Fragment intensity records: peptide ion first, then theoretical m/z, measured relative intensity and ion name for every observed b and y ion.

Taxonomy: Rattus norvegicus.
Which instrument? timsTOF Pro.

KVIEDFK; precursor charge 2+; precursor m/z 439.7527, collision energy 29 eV
x: 294.181, y: 37, ion: y2
x: 341.255, y: 35, ion: b3
x: 409.208, y: 34, ion: y3
x: 470.297, y: 51, ion: b4
x: 538.251, y: 100, ion: y4
x: 585.324, y: 96, ion: b5
x: 651.335, y: 93, ion: y5
x: 732.393, y: 16, ion: b6
x: 750.403, y: 55, ion: y6

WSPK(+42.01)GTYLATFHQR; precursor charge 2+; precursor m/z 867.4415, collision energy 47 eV
x: 371.171, y: 53, ion: b3
x: 440.236, y: 45, ion: y3
x: 541.277, y: 33, ion: b4
x: 587.305, y: 50, ion: y4
x: 688.353, y: 70, ion: y5
x: 699.346, y: 29, ion: b6
x: 759.390, y: 100, ion: y6
x: 872.474, y: 41, ion: y7
x: 975.493, y: 33, ion: b8
x: 1035.537, y: 23, ion: y8
x: 1046.531, y: 7, ion: b9
x: 1136.585, y: 40, ion: y9
x: 1147.578, y: 7, ion: b10
x: 1193.606, y: 24, ion: y10
x: 1363.712, y: 16, ion: y11
x: 1460.765, y: 25, ion: y12

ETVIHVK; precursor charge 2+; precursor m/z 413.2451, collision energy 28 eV
x: 246.181, y: 43, ion: y2
x: 330.166, y: 44, ion: b3
x: 383.240, y: 93, ion: y3
x: 443.250, y: 20, ion: b4
x: 496.324, y: 100, ion: y4
x: 595.393, y: 62, ion: y5
x: 696.440, y: 43, ion: y6

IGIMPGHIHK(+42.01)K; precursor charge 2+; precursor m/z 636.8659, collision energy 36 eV
x: 284.197, y: 100, ion: b3
x: 317.218, y: 65, ion: y2
x: 415.237, y: 59, ion: b4
x: 454.277, y: 89, ion: y3
x: 512.290, y: 60, ion: b5
x: 567.361, y: 55, ion: y4
x: 704.420, y: 26, ion: y5
x: 706.370, y: 58, ion: b7
x: 761.442, y: 40, ion: y6
x: 819.455, y: 46, ion: b8
x: 858.494, y: 69, ion: y7
x: 956.513, y: 46, ion: b9
x: 989.535, y: 51, ion: y8
x: 1126.619, y: 9, ion: b10
x: 1159.641, y: 52, ion: y10